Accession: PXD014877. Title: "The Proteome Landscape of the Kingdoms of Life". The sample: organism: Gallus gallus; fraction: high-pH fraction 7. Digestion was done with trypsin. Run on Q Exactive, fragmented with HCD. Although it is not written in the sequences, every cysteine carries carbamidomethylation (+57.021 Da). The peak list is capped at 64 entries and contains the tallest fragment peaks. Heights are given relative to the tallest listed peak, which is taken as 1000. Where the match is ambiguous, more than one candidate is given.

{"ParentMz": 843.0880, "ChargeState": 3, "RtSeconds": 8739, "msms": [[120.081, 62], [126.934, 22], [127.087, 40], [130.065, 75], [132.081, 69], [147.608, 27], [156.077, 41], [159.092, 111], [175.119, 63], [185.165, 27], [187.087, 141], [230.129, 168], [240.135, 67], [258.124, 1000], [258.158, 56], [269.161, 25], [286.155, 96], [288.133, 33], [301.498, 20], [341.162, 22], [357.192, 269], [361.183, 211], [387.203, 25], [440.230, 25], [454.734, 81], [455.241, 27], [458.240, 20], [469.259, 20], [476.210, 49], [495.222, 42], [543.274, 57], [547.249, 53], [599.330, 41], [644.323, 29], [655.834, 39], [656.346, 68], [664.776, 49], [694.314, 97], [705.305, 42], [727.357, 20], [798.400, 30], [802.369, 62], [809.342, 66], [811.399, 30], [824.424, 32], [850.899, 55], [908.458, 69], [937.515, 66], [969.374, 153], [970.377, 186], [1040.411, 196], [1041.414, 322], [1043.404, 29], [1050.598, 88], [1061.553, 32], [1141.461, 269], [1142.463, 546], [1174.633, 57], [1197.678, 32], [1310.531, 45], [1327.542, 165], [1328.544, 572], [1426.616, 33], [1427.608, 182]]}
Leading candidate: LVGGRPEDIIFTSGGTEANNMVIH
Confidence in the match: fairly high
Mods: none; Chemical formula: C109H175N31O36S; Calculated mass: 2526.2537 Da; Intensity explained: 7%; Precursor neutral mass: 2526.242 Da; Specificity: one end was not made by the enzyme; Order taken from the database: L1-D8, T12-E17, N19-V22
Peak identities: 120.081 is F immonium | 156.077 is y1 | 185.165 is a2 | 269.161 is y2 | 469.259 is b9^2 | 599.330 is b11^2 | 727.357 is y6 | 798.400 is y7 | 824.424 is b8 | 937.515 is b9 | 1050.598 is b10 | 1197.678 is b11